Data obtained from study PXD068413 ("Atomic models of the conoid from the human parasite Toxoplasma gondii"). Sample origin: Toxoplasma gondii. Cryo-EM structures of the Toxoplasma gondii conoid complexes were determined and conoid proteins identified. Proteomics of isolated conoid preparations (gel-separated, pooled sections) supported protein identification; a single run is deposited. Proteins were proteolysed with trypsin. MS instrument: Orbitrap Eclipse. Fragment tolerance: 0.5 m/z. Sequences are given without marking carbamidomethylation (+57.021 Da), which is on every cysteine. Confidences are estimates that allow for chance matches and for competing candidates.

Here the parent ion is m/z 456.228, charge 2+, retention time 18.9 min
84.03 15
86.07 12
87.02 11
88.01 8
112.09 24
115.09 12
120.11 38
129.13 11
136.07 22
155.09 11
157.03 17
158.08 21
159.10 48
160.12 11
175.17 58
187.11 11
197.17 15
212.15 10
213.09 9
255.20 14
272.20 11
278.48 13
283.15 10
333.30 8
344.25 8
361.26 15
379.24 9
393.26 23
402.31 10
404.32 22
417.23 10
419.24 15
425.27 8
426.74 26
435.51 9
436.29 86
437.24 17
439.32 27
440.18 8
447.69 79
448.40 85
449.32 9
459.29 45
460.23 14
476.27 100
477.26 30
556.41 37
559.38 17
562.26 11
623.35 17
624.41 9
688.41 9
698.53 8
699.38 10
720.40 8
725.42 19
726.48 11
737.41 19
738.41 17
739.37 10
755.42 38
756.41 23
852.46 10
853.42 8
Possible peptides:
- RGFDFNR [secure]
Modifications: none
Bond coverage: 6 of 6
Annotation: y1 (175.17); y3 (436.29); y5 (698.53); y6 (755.42); b3 (361.26); b4 (476.27); b5 (623.35); b6 (737.41); y2-NH3 (272.20); y3-NH3 (419.24); b2-NH3 (197.17); b3-NH3 (344.25); b4-NH3 (459.29); b6-NH3 (720.40); a1 (129.13); a3 (333.30); parent-H2O 2+ (447.69); imm. F (120.11); y3 M+1 (437.24); b4-NH3 M+1 (460.23); b4 M+1 (477.26); b5 M+1 (624.41); y6 M+1 (756.41)